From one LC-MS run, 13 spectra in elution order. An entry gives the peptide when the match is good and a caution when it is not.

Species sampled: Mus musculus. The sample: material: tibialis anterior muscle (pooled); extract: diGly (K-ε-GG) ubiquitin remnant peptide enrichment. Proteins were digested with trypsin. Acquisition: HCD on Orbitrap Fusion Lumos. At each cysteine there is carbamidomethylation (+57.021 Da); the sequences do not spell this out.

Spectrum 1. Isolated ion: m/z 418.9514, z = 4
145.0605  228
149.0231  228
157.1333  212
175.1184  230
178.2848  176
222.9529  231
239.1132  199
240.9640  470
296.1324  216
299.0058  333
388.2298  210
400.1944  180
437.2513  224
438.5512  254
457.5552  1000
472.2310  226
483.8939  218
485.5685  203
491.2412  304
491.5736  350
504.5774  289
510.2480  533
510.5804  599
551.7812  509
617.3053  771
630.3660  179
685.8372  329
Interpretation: GSGTHMNDKDK(+114.04)NVR
Match confidence: good, 90%
Close rivals: GSGTHMNDK(+114.04)DKNVR, speculative, 10%
The doubt is over which residue is modified.
Fragment matches (best match): b2 145.0605, y1 175.1184, internal TH 239.1132, internal GTH 296.1324, y3 388.2298, y6²⁺ 437.2513, y10³⁺ 457.5552, y11³⁺ 491.2412, y11³⁺ iso1 491.5736, y12³⁺ 510.2480, y12³⁺ iso1 510.5804, y8²⁺ 551.7812, y9²⁺ 617.3053, y4 630.3660, y10²⁺ 685.8372

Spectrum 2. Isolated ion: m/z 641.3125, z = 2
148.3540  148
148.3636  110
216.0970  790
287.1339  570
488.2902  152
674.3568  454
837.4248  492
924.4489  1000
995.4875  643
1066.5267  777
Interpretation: SQAASYGEAK(+114.04)R
Match confidence: firm, 99%
Fragment matches: b2 216.0970, b3 287.1339, y3 488.2902, y5 674.3568, y6 837.4248, y7 924.4489, y8 995.4875, y9 1066.5267

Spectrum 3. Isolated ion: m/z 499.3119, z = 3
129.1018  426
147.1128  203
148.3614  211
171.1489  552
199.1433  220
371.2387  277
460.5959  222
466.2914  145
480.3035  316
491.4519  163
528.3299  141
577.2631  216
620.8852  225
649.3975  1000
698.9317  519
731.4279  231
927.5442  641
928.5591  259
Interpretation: VVK(+114.04)KPVVEKVEK
Match confidence: good, 90%
Close rivals: VVKK(+114.04)PVVEKVEK, speculative, 10%
The doubt is over which residue is modified.
Fragment matches (best match): y1-H2O 129.1018, y1 147.1128, a2 171.1489, b2 199.1433, internal K(+114.04)K 371.2387, y11³⁺ 466.2914, y9²⁺ 528.3299, y10²⁺ 649.3975, y11²⁺ 698.9317, y6 731.4279, y8 927.5442

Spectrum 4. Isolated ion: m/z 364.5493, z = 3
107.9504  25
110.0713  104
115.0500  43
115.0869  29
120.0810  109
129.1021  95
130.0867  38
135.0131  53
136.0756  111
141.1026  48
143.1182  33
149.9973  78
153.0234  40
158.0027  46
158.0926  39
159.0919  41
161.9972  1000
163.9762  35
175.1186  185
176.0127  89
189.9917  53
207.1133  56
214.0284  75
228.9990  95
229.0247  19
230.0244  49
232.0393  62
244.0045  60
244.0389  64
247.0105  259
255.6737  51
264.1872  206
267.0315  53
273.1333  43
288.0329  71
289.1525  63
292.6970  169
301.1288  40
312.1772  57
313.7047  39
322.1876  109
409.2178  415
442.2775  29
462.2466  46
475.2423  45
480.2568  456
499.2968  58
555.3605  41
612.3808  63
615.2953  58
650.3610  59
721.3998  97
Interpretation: KK(+114.04)AGLASFR
Match confidence: fair, 65%
Close rivals: K(+114.04)KAGLASFR, speculative, 30%
The doubt is over which residue is modified.
Fragment matches (best match): F immonium 120.0810, y1-NH3 158.0926, y1 175.1186, y2 322.1876, y3 409.2178, b3 442.2775, y4-H2O 462.2466, y4 480.2568, b4 499.2968, b5 612.3808, y6 650.3610, y7 721.3998

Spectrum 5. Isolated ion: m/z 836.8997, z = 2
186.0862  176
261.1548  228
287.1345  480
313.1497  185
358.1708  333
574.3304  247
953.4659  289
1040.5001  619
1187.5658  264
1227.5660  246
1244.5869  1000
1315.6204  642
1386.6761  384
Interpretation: TGQAAGFSYTDANKNK
Match confidence: firm, 99%
Fragment matches: internal GQ 186.0862, y2 261.1548, b3 287.1345, b4 358.1708, y5 574.3304, y8 953.4659, y9 1040.5001, y10 1187.5658, y11-NH3 1227.5660, y11 1244.5869, y12 1315.6204

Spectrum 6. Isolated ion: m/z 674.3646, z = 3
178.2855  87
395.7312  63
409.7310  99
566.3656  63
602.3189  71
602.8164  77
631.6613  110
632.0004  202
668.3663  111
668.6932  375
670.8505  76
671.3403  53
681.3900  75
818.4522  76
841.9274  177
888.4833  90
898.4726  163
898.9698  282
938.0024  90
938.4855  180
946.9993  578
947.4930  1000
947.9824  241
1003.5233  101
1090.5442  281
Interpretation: KPLNIDHLSDDK(+114.04)LRDK
Match confidence: firm, 98%
Fragment matches: b7²⁺ 409.7310, b5 566.3656, y9²⁺ 602.3189, y9²⁺ iso1 602.8164, precursor-H2O³⁺ 668.3663, precursor-NH3³⁺ 668.6932, y10²⁺ 670.8505, b6 681.3900, b7 818.4522, y13²⁺ 841.9274, y6 888.4833, y14²⁺ 898.4726, y14²⁺ iso1 898.9698, b15²⁺ 938.0024, y15-NH3²⁺ 938.4855, y15²⁺ 946.9993, y15²⁺ iso1 947.4930, y7 1003.5233, y8 1090.5442

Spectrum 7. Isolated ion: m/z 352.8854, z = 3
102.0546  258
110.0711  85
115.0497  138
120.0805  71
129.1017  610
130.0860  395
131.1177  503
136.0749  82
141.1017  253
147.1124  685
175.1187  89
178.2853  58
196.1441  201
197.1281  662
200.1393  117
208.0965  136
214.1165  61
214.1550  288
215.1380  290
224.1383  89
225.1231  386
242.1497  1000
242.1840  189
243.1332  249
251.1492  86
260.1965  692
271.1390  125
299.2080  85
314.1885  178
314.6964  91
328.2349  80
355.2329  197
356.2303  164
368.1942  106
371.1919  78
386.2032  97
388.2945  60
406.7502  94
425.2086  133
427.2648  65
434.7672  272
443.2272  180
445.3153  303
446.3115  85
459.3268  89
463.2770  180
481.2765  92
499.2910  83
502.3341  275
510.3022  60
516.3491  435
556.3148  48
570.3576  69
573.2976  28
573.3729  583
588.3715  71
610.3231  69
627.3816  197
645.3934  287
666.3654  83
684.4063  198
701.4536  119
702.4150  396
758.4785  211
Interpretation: IQLEAK(+114.04)IK
Match confidence: firm, 99%
Fragment matches: E immonium 102.0546, y1-H2O 129.1017, y1-NH3 130.0860, y1 147.1124, a2 214.1550, b2-H2O 224.1383, b2-NH3 225.1231, b2 242.1497, y2-H2O 242.1840, y2 260.1965, b3 355.2329, internal QLE 371.1919, internal AK(+114.04)I 427.2648, internal EAK(+114.04) 443.2272, y7-H2O²⁺ 463.2770, y3 502.3341, y4 573.3729, y5-H2O 684.4063, y5 702.4150

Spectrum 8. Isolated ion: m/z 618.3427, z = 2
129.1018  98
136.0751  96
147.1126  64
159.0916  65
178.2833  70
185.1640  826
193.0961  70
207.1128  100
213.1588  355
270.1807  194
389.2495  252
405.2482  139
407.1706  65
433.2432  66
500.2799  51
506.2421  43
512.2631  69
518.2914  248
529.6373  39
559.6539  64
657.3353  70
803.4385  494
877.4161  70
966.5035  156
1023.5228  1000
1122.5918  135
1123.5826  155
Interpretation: IVGYWVEK(+114.04)K
Match confidence: firm, 99%
Fragment matches: y1-H2O 129.1018, Y immonium 136.0751, y1 147.1126, W immonium 159.0916, a2 185.1640, b2 213.1588, b3 270.1807, y2 389.2495, a4 405.2482, internal GYW 407.1706, b4 433.2432, y3-H2O 500.2799, internal VGYW 506.2421, y7²⁺ 512.2631, y3 518.2914, internal WVEK(+114.04) 657.3353, y5 803.4385, y6 966.5035, y7 1023.5228, y8 1122.5918

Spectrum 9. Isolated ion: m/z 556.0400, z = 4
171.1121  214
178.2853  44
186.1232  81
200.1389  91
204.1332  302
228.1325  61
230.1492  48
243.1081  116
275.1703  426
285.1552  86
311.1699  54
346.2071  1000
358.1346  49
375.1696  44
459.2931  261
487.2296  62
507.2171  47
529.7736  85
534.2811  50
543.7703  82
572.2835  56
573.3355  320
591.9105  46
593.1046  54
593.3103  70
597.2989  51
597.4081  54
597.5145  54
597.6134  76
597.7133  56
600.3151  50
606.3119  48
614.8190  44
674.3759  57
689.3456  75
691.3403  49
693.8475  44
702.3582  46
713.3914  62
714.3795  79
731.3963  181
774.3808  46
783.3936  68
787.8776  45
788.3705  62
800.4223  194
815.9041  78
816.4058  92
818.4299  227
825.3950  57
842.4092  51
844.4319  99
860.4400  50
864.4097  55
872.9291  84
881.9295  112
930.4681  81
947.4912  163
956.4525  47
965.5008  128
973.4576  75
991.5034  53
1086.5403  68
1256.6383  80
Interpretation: AVNQDKK(+114.04)NMLFSGTNIAAGK
Match confidence: tentative, 50%
Close rivals: AVNQDK(+114.04)KNMLFSGTNIAAGK, tentative, 45%
The doubt is over which residue is modified.
Fragment matches (best match): b2 171.1121, y2-H2O 186.1232, internal NI-CO 200.1389, y2 204.1332, internal NI 228.1325, y5²⁺ 230.1492, internal NQ 243.1081, y3 275.1703, b3 285.1552, y4 346.2071, internal NQD 358.1346, y5 459.2931, b9²⁺ 572.2835, y6 573.3355, y7 674.3759, b11-NH3²⁺ 693.8475, b11²⁺ 702.3582, y8-H2O 713.3914, y8-NH3 714.3795, y8 731.3963, b13²⁺ 774.3808, y14²⁺ 783.3936, y9-H2O 800.4223, b14-H2O²⁺ 815.9041, b14-NH3²⁺ 816.4058, y9 818.4299, b15-H2O²⁺ 872.9291, b15²⁺ 881.9295, y10-H2O 947.4912, y10 965.5008, b10 1256.6383

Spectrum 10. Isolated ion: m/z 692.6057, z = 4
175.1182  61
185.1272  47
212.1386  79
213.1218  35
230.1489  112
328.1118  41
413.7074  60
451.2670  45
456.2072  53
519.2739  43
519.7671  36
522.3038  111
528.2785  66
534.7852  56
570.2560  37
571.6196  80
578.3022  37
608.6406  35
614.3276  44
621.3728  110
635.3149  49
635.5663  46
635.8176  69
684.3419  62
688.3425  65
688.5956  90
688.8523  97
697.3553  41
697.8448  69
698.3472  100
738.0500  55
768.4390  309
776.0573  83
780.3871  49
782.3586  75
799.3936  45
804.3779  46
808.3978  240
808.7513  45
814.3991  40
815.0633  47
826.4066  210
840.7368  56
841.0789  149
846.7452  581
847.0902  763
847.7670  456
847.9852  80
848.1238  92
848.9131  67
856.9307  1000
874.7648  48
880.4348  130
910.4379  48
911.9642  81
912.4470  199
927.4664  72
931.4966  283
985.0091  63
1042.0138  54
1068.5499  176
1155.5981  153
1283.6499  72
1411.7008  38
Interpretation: KTPDDKNKQPGFQQSHYFVALYR
Match confidence: firm, 99%
Fragment matches: y1 175.1182, internal AL 185.1272, b2-H2O 212.1386, b2-NH3 213.1218, b2 230.1489, internal PDD 328.1118, y3 451.2670, internal PDDK 456.2072, b9-H2O²⁺ 519.2739, b9-NH3²⁺ 519.7671, y4 522.3038, b9²⁺ 528.2785, y8²⁺ 534.7852, y14³⁺ 571.6196, y9²⁺ 578.3022, y5 621.3728, y21⁴⁺ 635.3149, y21⁴⁺ iso1 635.5663, y21⁴⁺ iso2 635.8176, precursor-NH3⁴⁺ 688.3425, precursor-NH3⁴⁺ iso1 688.5956, precursor-NH3⁴⁺ iso2 688.8523, y11-H2O²⁺ 697.3553, y11-NH3²⁺ 697.8448, internal PDDKNK 698.3472, y6 768.4390, y19³⁺ 776.0573, b7-NH3 782.3586, b7 799.3936, y13²⁺ 808.3978, y20³⁺ 814.3991, y21³⁺ 846.7452, y14²⁺ 856.9307, y22³⁺ 880.4348, b16-NH3²⁺ 910.4379, y15-H2O²⁺ 911.9642, y15-NH3²⁺ 912.4470, y7 931.4966, y16²⁺ 985.0091, y17²⁺ 1042.0138, y8 1068.5499, y9 1155.5981, y10 1283.6499, y11 1411.7008

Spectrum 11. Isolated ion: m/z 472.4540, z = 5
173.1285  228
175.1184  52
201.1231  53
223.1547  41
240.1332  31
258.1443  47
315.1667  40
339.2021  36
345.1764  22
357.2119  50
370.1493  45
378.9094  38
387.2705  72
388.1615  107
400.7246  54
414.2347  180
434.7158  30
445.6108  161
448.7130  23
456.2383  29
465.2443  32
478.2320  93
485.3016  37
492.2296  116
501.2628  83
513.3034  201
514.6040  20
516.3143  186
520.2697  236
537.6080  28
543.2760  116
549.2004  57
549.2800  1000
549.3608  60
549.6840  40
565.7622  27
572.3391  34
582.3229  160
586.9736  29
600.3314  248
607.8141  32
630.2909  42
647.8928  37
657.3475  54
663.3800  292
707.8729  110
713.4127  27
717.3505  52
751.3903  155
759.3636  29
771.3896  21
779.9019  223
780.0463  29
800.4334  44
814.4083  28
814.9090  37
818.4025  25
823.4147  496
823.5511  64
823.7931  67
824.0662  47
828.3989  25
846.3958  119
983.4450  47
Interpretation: KEVGVSISGSTVREEHFEVLR
Match confidence: firm, 99%
Fragment matches: internal SI-CO 173.1285, y1 175.1184, internal SI 201.1231, b2-H2O 240.1332, b2 258.1443, b3-H2O 339.2021, internal SISG 345.1764, b3 357.2119, y3 387.2705, b8²⁺ 400.7246, b4 414.2347, y7-H2O²⁺ 456.2383, y7²⁺ 465.2443, y12³⁺ 501.2628, b5 513.3034, y4 516.3143, b15³⁺ 520.2697, y14³⁺ 549.2800, a6 572.3391, b6-H2O 582.3229, y15³⁺ 586.9736, b6 600.3314, y9²⁺ 607.8141, y10²⁺ 657.3475, y5 663.3800, y11²⁺ 707.8729, b7 713.4127, y12²⁺ 751.3903, b15-NH3²⁺ 771.3896, b15²⁺ 779.9019, y6 800.4334, y14-H2O²⁺ 814.4083, y14-NH3²⁺ 814.9090, y14²⁺ 823.4147

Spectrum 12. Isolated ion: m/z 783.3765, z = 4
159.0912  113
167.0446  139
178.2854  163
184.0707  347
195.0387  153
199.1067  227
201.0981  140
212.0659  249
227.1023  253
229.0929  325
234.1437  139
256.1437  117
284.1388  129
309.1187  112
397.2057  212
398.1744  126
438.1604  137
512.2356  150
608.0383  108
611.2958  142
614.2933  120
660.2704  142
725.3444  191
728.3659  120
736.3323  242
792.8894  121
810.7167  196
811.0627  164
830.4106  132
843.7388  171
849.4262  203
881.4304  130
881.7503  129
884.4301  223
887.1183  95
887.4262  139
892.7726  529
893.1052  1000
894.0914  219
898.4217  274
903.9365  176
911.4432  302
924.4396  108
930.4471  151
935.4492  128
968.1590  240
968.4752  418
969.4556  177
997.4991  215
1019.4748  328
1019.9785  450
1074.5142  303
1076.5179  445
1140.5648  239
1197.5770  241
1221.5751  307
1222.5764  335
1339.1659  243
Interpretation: NNPEPWNKLGPNEQYKFYSVNVDYSK
Match confidence: good, 90%
Fragment matches: W immonium 159.0912, y3²⁺ 199.1067, a2 201.0981, b2-NH3 212.0659, b2 229.0929, y2 234.1437, b3-NH3 309.1187, y3 397.2057, b4-NH3 438.1604, y4 512.2356, y5 611.2958, y6 725.3444, y22³⁺ 892.7726, y22³⁺ iso1 893.1052, y8 911.4432, y17²⁺ 1019.4748, b17-H2O²⁺ 1019.9785, y9 1074.5142, b9-NH3 1076.5179, y10 1221.5751, y10 iso1 1222.5764

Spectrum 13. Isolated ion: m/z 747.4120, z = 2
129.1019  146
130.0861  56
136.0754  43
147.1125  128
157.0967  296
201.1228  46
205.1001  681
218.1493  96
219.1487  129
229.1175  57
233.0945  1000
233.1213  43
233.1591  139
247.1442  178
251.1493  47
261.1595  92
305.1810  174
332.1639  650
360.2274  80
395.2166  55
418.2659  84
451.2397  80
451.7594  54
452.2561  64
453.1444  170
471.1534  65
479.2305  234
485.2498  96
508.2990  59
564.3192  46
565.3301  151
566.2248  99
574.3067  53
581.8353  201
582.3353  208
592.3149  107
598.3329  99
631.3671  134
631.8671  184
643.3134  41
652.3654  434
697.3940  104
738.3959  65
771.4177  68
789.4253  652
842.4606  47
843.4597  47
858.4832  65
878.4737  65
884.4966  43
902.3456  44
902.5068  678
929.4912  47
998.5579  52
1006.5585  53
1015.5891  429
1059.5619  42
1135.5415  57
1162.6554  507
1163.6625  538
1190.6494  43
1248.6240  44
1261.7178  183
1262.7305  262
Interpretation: TMVFIIHSFLSAK
Match confidence: firm, 99%
Fragment matches: y1-H2O 129.1019, y1-NH3 130.0861, y1 147.1125, y2-NH3 201.1228, a2 205.1001, y2 218.1493, internal VF-CO 219.1487, b2 233.0945, internal VF 247.1442, internal IH 251.1493, internal FI 261.1595, y3 305.1810, b3 332.1639, internal VFI 360.2274, y7²⁺ 395.2166, y4 418.2659, a4 451.2397, y8²⁺ 451.7594, b4 479.2305, internal IHSF 485.2498, y9²⁺ 508.2990, a5 564.3192, y5 565.3301, b5-H2O 574.3067, y10²⁺ 581.8353, y10²⁺ iso1 582.3353, b5 592.3149, y11²⁺ 631.3671, y11²⁺ iso1 631.8671, y6 652.3654, precursor-H2O²⁺ 738.3959, y7-H2O 771.4177, y7 789.4253, b7 842.4606, b7 iso1 843.4597, y8-H2O 884.4966, y8 902.5068, b8 929.4912, y9-NH3 998.5579, y9 1015.5891, y10 1162.6554, y10 iso1 1163.6625, y11 1261.7178, y11 iso1 1262.7305